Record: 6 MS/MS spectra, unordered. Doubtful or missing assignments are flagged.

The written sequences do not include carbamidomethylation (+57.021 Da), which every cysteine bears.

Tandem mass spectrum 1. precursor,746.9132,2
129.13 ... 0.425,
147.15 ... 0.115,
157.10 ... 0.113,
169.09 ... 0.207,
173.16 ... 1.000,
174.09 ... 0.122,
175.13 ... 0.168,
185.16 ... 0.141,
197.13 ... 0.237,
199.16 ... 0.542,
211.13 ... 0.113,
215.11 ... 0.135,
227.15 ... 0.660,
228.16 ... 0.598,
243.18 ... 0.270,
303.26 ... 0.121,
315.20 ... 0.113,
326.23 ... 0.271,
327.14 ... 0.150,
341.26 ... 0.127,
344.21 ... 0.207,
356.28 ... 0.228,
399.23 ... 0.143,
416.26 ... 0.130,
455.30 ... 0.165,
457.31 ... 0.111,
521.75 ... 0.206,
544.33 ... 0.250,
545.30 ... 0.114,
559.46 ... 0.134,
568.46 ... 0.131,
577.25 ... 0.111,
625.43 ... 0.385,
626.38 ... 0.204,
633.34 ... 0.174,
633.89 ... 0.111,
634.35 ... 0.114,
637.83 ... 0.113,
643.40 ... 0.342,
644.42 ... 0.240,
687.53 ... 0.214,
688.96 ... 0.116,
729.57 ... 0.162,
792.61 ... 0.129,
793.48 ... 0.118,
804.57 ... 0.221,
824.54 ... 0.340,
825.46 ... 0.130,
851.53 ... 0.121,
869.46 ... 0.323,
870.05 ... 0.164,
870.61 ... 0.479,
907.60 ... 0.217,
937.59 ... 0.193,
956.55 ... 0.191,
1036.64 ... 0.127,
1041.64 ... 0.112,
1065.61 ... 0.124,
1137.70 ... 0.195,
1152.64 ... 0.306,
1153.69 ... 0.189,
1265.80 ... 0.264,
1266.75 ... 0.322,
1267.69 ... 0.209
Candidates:
1. VQISQLHQE(me)IQR, 0.85
2. anything else, 0.15
Modifications: methylation on E9
Theoretical neutral mass: 1491.8158 Da
Cleavages seen: 10 of 11
Protein: Keratin, type II cytoskeletal 78 (KRT78, Q8N1N4)
Protein's organism: Homo sapiens
Matched peaks:
- 175.13: y1
- 303.26: y2
- 416.26: y3
- 559.46: y4
- 687.53: y5
- 824.54: y6
- 937.59: y7
- 1065.61: y8
- 1152.64: y9
- 1265.80: y10
- 633.34: y10++
- 341.26: b3
- 157.10: y1-H2O
- 399.23: y3-NH3
- 211.13: b2-NH3
- 825.46: y6 isotope
- 1153.69: y9 isotope

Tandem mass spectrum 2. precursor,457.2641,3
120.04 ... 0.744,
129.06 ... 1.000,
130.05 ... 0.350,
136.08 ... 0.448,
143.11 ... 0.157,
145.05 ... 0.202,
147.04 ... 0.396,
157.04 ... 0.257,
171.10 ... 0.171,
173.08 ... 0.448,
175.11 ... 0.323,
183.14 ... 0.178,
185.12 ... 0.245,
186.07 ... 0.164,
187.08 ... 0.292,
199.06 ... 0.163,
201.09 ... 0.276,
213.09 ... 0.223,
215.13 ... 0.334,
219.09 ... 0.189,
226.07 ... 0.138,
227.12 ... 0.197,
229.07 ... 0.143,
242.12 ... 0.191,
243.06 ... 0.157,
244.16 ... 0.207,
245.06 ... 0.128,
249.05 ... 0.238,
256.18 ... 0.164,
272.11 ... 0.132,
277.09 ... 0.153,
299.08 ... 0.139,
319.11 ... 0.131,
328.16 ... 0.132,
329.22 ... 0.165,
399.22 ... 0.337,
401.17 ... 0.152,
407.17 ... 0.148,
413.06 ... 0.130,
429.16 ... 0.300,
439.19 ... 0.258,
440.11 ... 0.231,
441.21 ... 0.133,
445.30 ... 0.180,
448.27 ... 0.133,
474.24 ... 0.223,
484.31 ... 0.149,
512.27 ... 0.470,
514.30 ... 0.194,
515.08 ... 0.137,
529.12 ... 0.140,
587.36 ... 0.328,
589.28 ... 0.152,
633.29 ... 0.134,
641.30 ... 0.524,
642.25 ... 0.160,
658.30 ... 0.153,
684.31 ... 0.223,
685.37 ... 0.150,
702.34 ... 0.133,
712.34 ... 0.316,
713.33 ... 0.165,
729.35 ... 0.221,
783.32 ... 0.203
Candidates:
1. R(me)VELEAALQQAK, 0.70
2. RVE(me)LEAALQQAK, 0.15
Same sequence; the site is what is uncertain.
Protein: Keratin, type II cytoskeletal 4 (KRT4, P19013)
Protein's organism: Homo sapiens
Matched peaks, taking the likeliest candidate:
- 147.04: y1
- 474.24: y4
- 587.36: y5
- 658.30: y6
- 729.35: y7
- 136.08: b2++
- 399.22: b3
- 512.27: b4
- 641.30: b5
- 712.34: b6
- 783.32: b7
- 129.06: y1-H2O
- 201.09: y2-NH3
- 328.16: y3-H2O
- 143.11: a1
- 242.12: a2
- 484.31: a4
- 642.25: b5 isotope
- 713.33: b6 isotope

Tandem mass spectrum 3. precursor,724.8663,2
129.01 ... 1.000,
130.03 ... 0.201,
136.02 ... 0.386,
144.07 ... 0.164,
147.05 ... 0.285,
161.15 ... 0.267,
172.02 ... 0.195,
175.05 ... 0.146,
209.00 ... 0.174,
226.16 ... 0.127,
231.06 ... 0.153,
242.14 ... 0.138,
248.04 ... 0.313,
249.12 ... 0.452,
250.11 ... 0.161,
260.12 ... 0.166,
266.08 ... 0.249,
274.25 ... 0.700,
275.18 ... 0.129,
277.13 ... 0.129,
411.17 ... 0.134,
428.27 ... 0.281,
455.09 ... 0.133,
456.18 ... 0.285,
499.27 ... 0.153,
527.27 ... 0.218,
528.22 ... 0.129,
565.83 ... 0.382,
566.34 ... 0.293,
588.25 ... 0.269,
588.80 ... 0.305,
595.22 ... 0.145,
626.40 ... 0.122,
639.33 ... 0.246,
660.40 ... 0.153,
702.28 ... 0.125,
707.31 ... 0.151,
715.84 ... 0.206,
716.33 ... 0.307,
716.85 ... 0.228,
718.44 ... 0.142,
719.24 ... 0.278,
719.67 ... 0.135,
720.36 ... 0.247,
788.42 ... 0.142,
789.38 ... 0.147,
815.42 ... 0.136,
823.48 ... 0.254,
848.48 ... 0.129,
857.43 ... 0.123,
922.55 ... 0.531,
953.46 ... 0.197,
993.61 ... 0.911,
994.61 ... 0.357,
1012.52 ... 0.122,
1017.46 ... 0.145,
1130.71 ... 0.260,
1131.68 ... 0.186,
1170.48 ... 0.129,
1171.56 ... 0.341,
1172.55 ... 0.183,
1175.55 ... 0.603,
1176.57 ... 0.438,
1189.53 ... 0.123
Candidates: none found

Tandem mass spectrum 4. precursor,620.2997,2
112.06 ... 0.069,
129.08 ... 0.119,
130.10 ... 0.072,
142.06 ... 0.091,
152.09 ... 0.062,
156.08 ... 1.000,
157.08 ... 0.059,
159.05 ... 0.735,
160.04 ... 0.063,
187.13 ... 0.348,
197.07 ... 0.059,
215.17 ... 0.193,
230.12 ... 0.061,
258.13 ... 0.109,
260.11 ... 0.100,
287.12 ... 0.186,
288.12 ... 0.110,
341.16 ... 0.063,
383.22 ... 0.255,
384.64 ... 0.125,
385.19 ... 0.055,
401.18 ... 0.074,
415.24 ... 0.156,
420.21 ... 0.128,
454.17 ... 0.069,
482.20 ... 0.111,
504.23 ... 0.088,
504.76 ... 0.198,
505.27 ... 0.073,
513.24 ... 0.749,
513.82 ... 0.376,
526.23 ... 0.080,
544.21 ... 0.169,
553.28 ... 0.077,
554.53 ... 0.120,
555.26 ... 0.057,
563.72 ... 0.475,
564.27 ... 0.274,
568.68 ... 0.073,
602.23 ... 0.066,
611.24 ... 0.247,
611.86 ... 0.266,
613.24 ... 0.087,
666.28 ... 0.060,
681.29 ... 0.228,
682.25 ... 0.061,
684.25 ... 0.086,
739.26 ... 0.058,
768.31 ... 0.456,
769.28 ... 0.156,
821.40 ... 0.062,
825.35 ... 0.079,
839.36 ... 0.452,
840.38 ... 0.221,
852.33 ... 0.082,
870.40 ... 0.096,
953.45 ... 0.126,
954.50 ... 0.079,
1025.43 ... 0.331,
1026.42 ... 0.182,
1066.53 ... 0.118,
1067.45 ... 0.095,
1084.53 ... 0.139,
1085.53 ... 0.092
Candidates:
1. LTWASHEKMH, 0.99
Modifications: none
Theoretical neutral mass: 1238.5866 Da
Cleavages seen: 9 of 9
Protein: Protein S100-A9 (S100A9, P06702)
Protein's organism: Homo sapiens
Matched peaks:
- 156.08: y1
- 287.12: y2
- 415.24: y3
- 544.21: y4
- 681.29: y5
- 341.16: y5++
- 768.31: y6
- 384.64: y6++
- 839.36: y7
- 420.21: y7++
- 1025.43: y8
- 513.24: y8++
- 563.72: y9++
- 215.17: b2
- 401.18: b3
- 825.35: b7
- 953.45: b8
- 1084.53: b9
- 526.23: y4-H2O
- 821.40: y7-H2O
- 504.23: y8-H2O++
- 197.07: b2-H2O
- 383.22: b3-H2O
- 454.17: b4-H2O
- 1066.53: b9-H2O
- 187.13: a2
- 611.24: parent-H2O++
- 159.05: imm W
- 682.25: y5 isotope
- 769.28: y6 isotope
- 840.38: y7 isotope
- 954.50: b8 isotope
- 1026.42: y8 isotope
- 1085.53: b9 isotope

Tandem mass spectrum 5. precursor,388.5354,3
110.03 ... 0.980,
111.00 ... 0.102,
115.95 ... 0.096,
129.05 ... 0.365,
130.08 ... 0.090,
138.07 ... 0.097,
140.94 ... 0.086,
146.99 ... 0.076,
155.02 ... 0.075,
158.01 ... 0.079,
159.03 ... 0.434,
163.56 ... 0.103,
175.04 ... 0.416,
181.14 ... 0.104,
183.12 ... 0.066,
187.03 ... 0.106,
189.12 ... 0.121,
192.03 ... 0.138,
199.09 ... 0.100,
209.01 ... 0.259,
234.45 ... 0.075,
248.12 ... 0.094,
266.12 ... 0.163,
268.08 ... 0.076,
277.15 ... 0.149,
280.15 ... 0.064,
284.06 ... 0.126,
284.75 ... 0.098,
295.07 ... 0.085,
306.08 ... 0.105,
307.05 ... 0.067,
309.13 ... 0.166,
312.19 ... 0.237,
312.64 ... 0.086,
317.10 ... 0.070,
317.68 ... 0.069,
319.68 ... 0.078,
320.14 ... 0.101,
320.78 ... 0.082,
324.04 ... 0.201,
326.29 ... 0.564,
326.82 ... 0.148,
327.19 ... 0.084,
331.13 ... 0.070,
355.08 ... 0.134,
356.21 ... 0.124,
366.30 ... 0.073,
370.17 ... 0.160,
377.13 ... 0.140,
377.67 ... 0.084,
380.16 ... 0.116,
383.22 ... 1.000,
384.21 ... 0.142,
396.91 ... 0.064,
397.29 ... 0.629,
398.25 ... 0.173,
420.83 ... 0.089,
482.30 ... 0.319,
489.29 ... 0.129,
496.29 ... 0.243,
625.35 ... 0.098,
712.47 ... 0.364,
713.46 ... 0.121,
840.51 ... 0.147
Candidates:
1. DAHKSEVAHR(me), 0.60
2. DAHKSE(me)VAHR, 0.30
Same sequence; the site is what is uncertain.
Protein: Albumin (ALB, P02768)
Protein's organism: Homo sapiens
Matched peaks, taking the likeliest candidate:
- 189.12: y1
- 326.29: y2
- 397.29: y3
- 496.29: y4
- 625.35: y5
- 712.47: y6
- 840.51: y7
- 420.83: y7++
- 489.29: y8++
- 187.03: b2
- 324.04: b3
- 306.08: b3-H2O
- 159.03: a2
- 110.03: imm H
- 398.25: y3 isotope
- 713.46: y6 isotope

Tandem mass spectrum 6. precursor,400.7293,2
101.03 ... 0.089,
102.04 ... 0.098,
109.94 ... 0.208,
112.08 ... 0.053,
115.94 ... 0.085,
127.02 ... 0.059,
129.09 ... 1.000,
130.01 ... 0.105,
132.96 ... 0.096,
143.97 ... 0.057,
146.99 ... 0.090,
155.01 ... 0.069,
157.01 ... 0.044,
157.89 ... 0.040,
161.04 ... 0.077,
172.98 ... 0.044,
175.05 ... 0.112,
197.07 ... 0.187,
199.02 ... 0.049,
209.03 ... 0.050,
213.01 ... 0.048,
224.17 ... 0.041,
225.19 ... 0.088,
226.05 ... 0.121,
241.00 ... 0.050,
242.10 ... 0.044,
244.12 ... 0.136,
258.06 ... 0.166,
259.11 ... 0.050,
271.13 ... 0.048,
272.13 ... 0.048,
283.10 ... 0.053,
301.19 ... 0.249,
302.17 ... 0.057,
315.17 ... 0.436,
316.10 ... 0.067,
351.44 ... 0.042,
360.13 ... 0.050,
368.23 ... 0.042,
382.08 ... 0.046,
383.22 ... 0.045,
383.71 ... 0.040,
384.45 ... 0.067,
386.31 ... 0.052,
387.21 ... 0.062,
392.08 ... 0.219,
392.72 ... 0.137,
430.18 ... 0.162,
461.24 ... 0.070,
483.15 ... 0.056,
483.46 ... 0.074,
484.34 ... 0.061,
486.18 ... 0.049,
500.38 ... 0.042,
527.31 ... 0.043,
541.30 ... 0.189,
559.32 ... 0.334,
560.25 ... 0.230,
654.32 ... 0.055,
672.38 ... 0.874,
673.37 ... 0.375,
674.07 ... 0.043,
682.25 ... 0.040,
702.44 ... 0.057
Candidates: unknown

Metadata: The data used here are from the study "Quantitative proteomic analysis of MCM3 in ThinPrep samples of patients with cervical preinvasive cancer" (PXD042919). The sample under study is from Homo sapiens. ThinPrep cell pellet lysed in RapiGest, sonicated, reduced, alkylated and trypsin-digested; nanoLC on PepMap C18 with 30 min gradient; DDA top-speed HCD on Orbitrap Fusion or Fusion Lumos; Mascot search. Protein digestion was performed with trypsin. Low-resolution MS/MS; allow 0.5 m/z on fragment masses.